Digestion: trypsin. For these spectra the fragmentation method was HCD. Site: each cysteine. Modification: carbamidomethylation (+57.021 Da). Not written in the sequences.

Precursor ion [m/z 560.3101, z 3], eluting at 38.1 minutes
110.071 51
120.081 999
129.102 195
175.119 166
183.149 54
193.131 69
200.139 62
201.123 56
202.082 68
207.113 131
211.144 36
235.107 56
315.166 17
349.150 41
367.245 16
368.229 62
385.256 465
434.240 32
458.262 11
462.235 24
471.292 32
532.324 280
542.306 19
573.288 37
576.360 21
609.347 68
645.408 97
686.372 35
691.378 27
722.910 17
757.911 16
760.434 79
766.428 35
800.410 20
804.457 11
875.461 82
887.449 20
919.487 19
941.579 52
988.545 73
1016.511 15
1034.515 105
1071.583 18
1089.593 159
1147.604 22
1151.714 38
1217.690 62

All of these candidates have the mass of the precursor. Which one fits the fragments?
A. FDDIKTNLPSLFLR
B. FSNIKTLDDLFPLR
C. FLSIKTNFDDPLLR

Best fit: B

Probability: 99%
Peak identities: 120.081: imm. F; 175.119: y1; 183.149: internal PL-CO; 193.131: y3++; 202.082: internal SN; 207.113: a2; 211.144: internal PL; 235.107: b2; 315.166: internal SNI; 349.150: b3; 367.245: y3-H2O; 368.229: y3-NH3; 385.256: y3; 434.240: a4; 458.262: internal KTLD; 462.235: b4; 471.292: internal LFPL; 532.324: y4; 609.347: y10++; 645.408: y5; 691.378: b6; 722.910: y12++; 757.911: y13-NH3++; 760.434: y6; 766.428: y13++; 804.457: b7; 875.461: y7; 919.487: b8; 988.545: y8; 1016.511: b9-H2O; 1034.515: b9; 1071.583: y9-H2O; 1089.593: y9; 1147.604: b10; 1217.690: y10